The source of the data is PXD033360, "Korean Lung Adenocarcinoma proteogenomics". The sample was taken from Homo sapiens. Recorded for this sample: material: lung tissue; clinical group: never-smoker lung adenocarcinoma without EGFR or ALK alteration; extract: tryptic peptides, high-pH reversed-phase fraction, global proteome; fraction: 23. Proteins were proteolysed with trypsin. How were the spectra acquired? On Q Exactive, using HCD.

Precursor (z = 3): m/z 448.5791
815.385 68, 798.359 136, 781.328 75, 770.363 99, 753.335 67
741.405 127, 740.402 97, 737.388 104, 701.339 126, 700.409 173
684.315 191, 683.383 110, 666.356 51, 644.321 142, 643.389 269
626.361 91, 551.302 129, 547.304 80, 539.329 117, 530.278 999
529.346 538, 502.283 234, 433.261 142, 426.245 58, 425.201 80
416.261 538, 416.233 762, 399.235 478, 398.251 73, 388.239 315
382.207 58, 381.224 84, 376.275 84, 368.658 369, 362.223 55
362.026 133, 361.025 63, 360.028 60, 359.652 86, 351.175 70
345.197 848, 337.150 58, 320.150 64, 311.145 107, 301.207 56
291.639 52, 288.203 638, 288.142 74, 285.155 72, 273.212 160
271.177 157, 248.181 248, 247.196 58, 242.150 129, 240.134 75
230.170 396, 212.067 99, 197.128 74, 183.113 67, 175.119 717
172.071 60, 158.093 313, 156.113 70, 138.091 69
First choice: [TMT6plex]-DANNGNLQLR
Estimated confidence: 0.99
Calculated monoisotopic mass: 1342.7156 Da | Precursor error: -0.1 ppm | Matched intensity: 70% | Bonds covered: 9 of 9 | Source protein: Lupus La protein (SSB, P05455) | Location: 288-297
Fragment matches: [(158.093, "y1-NH3"), (172.071, "internal NG"), (175.119, "y1"), (230.170, "intact tag"), (242.150, "internal LQ"), (271.177, "y2-NH3"), (285.155, "internal GNL"), (288.203, "y2"), (345.197, "b1"), (388.239, "a2"), (398.251, "y3-H2O"), (399.235, "y3-NH3"), (416.233, "b2"), (416.261, "y3"), (502.283, "a3"), (529.346, "y4"), (530.278, "b3"), (626.361, "y5-NH3"), (643.389, "y5"), (644.321, "b4"), (683.383, "y6-NH3"), (684.315, "b5-NH3"), (700.409, "y6"), (701.339, "b5"), (798.359, "b6-NH3"), (815.385, "b6")]